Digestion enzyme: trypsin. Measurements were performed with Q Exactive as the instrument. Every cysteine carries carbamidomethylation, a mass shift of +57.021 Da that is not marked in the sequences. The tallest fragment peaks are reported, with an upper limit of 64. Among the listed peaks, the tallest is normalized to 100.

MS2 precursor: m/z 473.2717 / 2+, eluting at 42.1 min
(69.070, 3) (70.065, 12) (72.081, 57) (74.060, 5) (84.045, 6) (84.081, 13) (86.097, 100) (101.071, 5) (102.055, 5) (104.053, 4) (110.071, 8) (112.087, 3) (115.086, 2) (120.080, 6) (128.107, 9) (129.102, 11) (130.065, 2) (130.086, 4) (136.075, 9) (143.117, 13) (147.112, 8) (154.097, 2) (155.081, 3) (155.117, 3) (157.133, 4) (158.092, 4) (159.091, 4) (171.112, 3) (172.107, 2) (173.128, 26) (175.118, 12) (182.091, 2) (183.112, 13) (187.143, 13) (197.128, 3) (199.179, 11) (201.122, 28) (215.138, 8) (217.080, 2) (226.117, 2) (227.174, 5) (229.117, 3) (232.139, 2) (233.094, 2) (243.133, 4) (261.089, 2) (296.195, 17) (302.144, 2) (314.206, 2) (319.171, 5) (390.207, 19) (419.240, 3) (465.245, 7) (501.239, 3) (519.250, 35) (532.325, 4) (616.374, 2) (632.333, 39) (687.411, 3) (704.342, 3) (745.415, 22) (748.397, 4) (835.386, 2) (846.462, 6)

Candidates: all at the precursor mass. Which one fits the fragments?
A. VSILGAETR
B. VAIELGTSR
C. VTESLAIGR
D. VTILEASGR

D

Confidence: 98%
Peak assignments: 86.097 [L/I immonium], 72.081 [V immonium], 632.333 [y6], 519.250 [y5], 201.122 [b2], 173.128 [a2], 745.415 [y7], 390.207 [y4], 296.195 [b3-H2O], 187.143 [int. TI-CO], 183.112 [b2-H2O], 175.118 [y1], 199.179 [int. IL-CO], 215.138 [int. TI], 846.462 [y8], 84.045 [E-H2O immonium], 102.055 [E immonium], 227.174 [int. IL], 74.060 [T immonium], 319.171 [y3], 158.092 [y1-NH3], 243.133 [int. LE], 501.239 [y5-H2O], 112.087 [R-NH3 immonium], 197.128 [int. TI-H2O], 314.206 [b3], 232.139 [y2], 302.144 [y3-NH3]